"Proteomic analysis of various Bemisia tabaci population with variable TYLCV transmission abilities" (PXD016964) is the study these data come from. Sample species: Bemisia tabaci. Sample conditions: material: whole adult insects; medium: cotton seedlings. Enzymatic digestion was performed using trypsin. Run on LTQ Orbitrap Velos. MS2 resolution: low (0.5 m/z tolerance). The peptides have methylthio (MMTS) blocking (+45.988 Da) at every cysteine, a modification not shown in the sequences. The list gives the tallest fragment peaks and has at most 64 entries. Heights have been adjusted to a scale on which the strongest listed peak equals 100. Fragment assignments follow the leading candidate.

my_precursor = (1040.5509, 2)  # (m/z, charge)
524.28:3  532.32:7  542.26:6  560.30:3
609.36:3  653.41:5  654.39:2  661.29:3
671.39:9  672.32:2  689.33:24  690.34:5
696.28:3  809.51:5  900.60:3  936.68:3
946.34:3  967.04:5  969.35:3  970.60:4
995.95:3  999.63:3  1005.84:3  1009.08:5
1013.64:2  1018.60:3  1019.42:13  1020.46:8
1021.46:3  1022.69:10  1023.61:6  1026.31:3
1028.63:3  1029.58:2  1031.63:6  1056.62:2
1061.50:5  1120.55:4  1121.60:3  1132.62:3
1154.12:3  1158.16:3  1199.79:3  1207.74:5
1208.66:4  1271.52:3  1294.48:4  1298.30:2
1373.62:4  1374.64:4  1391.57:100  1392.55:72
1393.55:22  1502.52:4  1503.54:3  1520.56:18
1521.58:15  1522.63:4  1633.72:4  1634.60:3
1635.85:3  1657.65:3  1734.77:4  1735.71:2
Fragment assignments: 609.36 y5+, 809.51 y7+, 1019.42 y9+, 1120.55 y10+, 1207.74 y11+, 1294.48 y12+, 1391.57 y13+, 696.28 y13++, 1520.56 y14+, 1633.72 y15+, 1734.77 y16+, 967.04 y18++, 560.30 b5+, 689.33 b6+, 1061.50 b10+, 1271.52 b12+, 1657.65 b16+, 1373.62 y13-H2O+, 1374.64 y13-NH3+, 542.26 b5-H2O+, 671.39 b6-H2O+, 532.32 a5+, 661.29 a6+, 1031.63 p-H2O++, 672.32 b6-H2O+ isotope, 690.34 b6+ isotope, 1020.46 y9+ isotope, 1208.66 y11+ isotope, 1392.55 y13+ isotope, 1521.58 y14+ isotope, 1634.60 y15+ isotope, 1735.71 y16+ isotope
Peptide: FPTTLEPSSTPISLADYLK
Match confidence: very strong
PTMs: none; Error: +4.6 ppm; Matched intensity: 74%; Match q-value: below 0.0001; Organism: Bemisia tabaci; Precursor neutral mass: 2079.087 Da; Residues the ladder does not order: P2-T3, P11-I12, S13-L14, A15-D16, Y17-K19